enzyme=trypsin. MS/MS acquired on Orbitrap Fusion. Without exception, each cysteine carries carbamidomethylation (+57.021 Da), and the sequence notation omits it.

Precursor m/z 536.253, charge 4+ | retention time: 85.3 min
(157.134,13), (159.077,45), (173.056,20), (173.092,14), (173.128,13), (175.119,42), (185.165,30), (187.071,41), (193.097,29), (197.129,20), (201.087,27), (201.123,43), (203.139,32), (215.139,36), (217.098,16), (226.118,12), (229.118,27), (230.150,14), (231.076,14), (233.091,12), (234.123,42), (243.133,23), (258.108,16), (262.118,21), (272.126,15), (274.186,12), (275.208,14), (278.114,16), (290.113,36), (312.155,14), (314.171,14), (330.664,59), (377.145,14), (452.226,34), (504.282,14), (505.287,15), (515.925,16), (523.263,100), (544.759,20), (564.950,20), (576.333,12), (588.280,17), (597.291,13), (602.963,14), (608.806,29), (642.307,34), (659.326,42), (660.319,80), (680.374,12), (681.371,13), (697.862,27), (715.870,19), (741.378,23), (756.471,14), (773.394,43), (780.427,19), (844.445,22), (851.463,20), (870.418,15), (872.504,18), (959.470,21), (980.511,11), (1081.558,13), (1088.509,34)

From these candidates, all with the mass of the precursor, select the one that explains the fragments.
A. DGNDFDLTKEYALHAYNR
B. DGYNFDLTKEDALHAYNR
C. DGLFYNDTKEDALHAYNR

DGYNFDLTKEDALHAYNR (B). For the b and y ions, the match counts are 8 for A, 16 for B and 13 for C.

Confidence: 0.99
Matched peaks: y1 +R (175.12) | y3 +YN (452.23) | y4 +A (523.26) | y5 +H (660.32) | y5(2+) (330.66) | y7 +AL (844.45) | y8 +D (959.47) | y9 +E (1088.51) | y9(2+) (544.76) | y10(2+) +K (608.81) | y11(2+) +T (659.33) | y12(2+) +L (715.87) | y13(3+) +D (515.93) | y14(3+) +F (564.95) | y15(3+) +N (602.96) | b2 +DG (173.06) | int NFD (377.15)
Probable second peptide in the scan: LEAAGAEVELA/2 at m/z 536.78, with y2 (203.14) | b2 (243.13) | b3 (314.17) | b7 (642.31) | b8 (741.38) | b9 (870.42)